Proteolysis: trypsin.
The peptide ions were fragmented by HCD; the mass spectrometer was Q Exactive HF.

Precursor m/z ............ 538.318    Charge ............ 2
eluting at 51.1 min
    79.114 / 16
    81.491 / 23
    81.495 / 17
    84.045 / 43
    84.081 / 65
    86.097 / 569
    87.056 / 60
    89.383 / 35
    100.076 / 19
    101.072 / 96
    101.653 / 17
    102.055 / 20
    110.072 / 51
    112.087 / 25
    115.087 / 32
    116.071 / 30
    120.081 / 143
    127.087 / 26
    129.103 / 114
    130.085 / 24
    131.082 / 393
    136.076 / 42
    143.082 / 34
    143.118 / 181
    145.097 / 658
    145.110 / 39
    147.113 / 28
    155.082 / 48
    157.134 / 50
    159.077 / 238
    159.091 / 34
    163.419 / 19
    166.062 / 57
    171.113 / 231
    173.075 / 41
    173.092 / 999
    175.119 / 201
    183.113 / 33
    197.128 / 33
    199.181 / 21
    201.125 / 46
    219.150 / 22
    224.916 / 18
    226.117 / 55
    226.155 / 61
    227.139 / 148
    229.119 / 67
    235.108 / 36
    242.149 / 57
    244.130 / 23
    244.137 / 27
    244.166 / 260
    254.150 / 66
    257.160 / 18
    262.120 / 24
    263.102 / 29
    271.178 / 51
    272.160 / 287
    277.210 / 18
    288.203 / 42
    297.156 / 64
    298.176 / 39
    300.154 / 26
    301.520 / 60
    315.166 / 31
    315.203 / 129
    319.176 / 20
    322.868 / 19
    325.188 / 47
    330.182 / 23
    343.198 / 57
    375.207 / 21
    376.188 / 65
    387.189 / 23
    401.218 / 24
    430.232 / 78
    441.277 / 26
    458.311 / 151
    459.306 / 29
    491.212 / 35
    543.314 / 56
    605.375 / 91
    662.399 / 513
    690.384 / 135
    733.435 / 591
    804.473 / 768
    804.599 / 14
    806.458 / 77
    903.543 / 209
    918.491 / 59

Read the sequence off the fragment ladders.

From precursor m/z 538.318 and charge 2+, the neutral mass comes to 1074.621 Da.

y series, read from the C-terminus, starting from water plus a proton (19.018):
y1 175.119: +156.101 = R
y2 288.203: +113.084 = L/I
y4 458.311: +170.108 = possibly A + V, or G + L/I (order not shown)
y5 605.375: +147.064 = F
y6 662.399: +57.024 = G
y7 733.435: +71.036 = A
y8 804.473: +71.038 = A
y9 903.543: +99.070 = V
Delta (MH+ - last y): 172.09 = possibly A + T (order not shown)

b series, N-terminal end first, starting from the mass of a proton (1.007):
b2 173.092: +172.085 = possibly A + T (order not shown)
b3 272.160: +99.068 = V
b4 343.198: +71.038 = A

These singly charged ions give only part of the sequence: <172.085>VAAGF<170.108>LR. L is written for L/I.

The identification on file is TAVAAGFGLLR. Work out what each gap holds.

Gap 172.085 -> TA (172.085)
Gap 170.108 -> GL (170.106)
Calculated mass 1074.619 Da; observed 1074.621 Da.

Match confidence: 99%
Interpreted peaks:
m/z 86.097: immonium L/I
m/z 112.087: immonium R-NH3
m/z 115.087: int(AA-CO)
m/z 120.081: immonium F
m/z 143.082: int(AA)
m/z 143.118: int(AV-CO)
m/z 145.097: a2
m/z 155.082: b2-H2O
m/z 171.113: int(AV)
m/z 173.092: b2
m/z 175.119: y1
m/z 242.149: int(AVA)
m/z 244.166: a3
m/z 254.150: b3-H2O
m/z 262.120: int(GFG)
m/z 271.178: y2-NH3
m/z 272.160: b3
m/z 288.203: y2
m/z 315.203: a4
m/z 325.188: b4-H2O
m/z 343.198: b4
m/z 441.277: y4-NH3
m/z 458.311: y4
m/z 605.375: y5
m/z 662.399: y6
m/z 733.435: y7
m/z 804.473: y8
m/z 903.543: y9